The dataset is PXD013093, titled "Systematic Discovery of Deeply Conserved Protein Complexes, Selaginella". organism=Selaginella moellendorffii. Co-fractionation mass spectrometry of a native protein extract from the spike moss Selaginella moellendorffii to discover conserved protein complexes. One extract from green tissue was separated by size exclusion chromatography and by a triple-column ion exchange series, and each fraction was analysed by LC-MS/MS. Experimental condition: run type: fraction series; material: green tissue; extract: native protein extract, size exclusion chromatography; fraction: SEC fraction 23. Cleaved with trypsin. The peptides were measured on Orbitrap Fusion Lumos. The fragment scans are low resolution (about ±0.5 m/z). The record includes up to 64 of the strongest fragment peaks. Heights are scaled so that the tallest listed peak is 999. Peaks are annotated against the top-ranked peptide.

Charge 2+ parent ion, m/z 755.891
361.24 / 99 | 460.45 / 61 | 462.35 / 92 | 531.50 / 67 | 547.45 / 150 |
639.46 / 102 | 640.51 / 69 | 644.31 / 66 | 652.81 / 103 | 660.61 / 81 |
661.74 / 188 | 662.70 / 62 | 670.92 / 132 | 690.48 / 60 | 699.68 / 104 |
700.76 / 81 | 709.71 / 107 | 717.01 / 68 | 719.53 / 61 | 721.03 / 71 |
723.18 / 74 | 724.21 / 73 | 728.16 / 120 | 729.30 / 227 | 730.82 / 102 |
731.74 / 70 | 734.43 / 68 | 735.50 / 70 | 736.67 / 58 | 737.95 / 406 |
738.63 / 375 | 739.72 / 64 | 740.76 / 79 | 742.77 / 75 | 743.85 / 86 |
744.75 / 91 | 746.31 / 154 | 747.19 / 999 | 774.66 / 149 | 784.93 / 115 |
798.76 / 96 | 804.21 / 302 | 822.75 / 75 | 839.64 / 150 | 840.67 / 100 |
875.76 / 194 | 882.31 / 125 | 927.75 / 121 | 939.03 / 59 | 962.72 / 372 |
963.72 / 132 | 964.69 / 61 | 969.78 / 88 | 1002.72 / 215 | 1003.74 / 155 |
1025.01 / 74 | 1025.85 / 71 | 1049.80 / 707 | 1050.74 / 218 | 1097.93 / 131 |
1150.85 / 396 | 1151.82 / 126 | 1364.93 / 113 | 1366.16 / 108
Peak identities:
m/z 460.45: y4
m/z 547.45: y5 +S
m/z 660.61: y6 +L
m/z 774.66: y7 +N
m/z 875.76: y8 +T
m/z 962.72: y9 +S
m/z 1049.80: y10 +S
m/z 1150.85: y11 +T
m/z 699.68: y13^2 +GW[Trp->Kynurenin]
m/z 462.35: b4
m/z 964.69: b9
m/z 1364.93: b13
m/z 531.50: b5-H2O
m/z 719.53: b7-H2O
m/z 747.19: parent-H2O^2
m/z 963.72: y9 M+1
m/z 1050.74: y10 M+1
m/z 1151.82: y11 M+1
Best candidate: LGW[Trp->Kynurenin]TSSTNLSEALK - probable, 90%
Modifications: oxidation to kynurenine on W3 | Molecular formula: C65H107N17O24 | Explained intensity: 43% | Cleavages seen: 10 of 13